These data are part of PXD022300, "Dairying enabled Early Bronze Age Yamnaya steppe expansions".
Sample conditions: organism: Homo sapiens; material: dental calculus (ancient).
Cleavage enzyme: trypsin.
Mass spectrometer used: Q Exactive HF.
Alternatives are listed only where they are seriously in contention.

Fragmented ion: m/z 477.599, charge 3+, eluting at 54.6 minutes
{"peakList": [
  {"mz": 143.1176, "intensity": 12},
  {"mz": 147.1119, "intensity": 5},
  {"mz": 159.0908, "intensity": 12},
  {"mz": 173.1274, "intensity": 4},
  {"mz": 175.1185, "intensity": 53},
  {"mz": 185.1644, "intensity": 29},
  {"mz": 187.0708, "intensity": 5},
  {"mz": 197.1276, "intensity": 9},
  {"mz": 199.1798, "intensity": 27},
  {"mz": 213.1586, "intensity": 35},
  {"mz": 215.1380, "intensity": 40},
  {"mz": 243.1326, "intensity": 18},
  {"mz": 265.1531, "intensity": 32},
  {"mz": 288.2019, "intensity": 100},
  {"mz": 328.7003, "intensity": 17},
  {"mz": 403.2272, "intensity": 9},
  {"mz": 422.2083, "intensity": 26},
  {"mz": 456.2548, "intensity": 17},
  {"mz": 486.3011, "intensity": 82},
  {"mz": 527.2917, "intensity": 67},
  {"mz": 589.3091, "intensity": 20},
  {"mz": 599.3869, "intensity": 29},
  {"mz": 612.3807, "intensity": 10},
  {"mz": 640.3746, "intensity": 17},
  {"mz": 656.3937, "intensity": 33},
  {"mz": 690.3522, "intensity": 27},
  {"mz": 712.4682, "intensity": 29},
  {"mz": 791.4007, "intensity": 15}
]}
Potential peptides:
#1 RLDAALTTWDLR	99%
PTMs: none; Molecular formula: C63H103N19O19; Monoisotopic mass: 1429.7678 Da; Backbone bonds with an ion: 8 of 11; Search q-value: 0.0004; Measured neutral mass: 1429.775 Da; Residues the ladder does not order: R1-A4
Marked peaks: immonium W (159.0908) | y1 (175.1185) | internal DA (187.0708) | internal LT-H2O (197.1276) | internal LT (215.1380) | y2 (288.2019) | y3 (403.2272) | b4 (456.2548) | b5 (527.2917) | y4 (589.3091) | a6 (612.3807) | b6 (640.3746) | y5 (690.3522) | y6 (791.4007)